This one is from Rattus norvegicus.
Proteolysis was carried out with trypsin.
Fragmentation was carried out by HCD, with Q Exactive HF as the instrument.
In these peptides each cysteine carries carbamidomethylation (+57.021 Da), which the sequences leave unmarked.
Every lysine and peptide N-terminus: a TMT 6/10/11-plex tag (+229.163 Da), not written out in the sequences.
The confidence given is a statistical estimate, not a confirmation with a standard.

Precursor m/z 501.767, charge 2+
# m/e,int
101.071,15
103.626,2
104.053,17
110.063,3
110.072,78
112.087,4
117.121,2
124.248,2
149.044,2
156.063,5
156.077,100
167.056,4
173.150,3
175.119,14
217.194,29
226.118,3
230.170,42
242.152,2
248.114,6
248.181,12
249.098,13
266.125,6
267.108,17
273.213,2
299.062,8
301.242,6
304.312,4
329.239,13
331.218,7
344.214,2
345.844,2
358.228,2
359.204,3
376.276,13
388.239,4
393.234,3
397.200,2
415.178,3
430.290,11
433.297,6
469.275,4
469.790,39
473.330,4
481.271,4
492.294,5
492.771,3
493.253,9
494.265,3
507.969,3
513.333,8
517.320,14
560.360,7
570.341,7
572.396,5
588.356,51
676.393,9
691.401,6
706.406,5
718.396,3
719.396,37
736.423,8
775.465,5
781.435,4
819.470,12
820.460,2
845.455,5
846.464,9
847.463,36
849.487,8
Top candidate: TVSAMQH
Match probability: 0.95
Elemental formula: C39[13C]4H72N11[15N]O13S
Bonds covered: 6 of 6
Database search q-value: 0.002
Precursor neutral mass: 1001.519 Da
Termini: one end was not made by the enzyme
Stretches of unproven order: none
Fragment annotation: Q immonium (101.071), M immonium (104.053), H immonium (110.072), y1+ (156.077), intact tag (230.170), y2-H2O+ (266.125), y2-NH3+ (267.108), b1+ (331.218), y3+ (415.178), b2+ (430.290), parent-NH3++ (493.253), b3+ (517.320), a4+ (560.360), b4-H2O+ (570.341), b4+ (588.356), a5+ (691.401), b5+ (719.396), b6+ (847.463)